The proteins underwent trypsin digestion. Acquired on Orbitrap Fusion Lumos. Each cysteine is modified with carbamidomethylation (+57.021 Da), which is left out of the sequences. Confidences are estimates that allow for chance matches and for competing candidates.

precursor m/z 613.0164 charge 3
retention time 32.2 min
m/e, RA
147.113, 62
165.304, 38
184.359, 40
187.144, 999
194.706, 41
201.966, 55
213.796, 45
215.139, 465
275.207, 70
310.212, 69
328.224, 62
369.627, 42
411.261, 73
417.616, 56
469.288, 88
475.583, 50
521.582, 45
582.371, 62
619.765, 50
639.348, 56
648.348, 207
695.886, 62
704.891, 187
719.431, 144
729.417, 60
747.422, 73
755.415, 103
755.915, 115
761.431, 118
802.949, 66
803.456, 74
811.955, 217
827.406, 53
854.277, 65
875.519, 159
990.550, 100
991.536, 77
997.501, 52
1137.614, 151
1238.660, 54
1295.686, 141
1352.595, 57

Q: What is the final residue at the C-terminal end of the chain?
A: Lysine, written K.

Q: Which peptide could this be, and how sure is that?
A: TILTLGTFDGVHIGHKK, probability 99%

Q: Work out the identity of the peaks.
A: 147.11 y1, 275.21 y2, 469.29 y4, 582.37 y5, 719.43 y6, 875.52 y8, 990.55 y9, 1137.61 y10, 1238.66 y11, 1295.69 y12, 648.35 y12++, 704.89 y13++, 755.42 y14++, 811.96 y15++, 215.14 b2, 328.22 b3, 639.35 y12-H2O++, 695.89 y13-H2O++, 802.95 y15-H2O++, 310.21 b3-H2O, 411.26 b4-H2O, 187.14 a2, 755.92 y14++ isotope, 803.46 y15-H2O++ isotope

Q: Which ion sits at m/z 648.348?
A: The peak at m/z 648.348 is assigned to y12++, which represents the last 12 residues (GTFDGVHIGHKK), charge 2+.

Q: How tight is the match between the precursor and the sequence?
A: Error in ppm: +0.9 (calculated m/z 613.0159).

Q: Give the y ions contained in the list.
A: y1, y2, y4, y5, y6, y8, y9, y10, y11, y12, y13, y14 and y15.

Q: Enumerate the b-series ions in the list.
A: b2 and b3.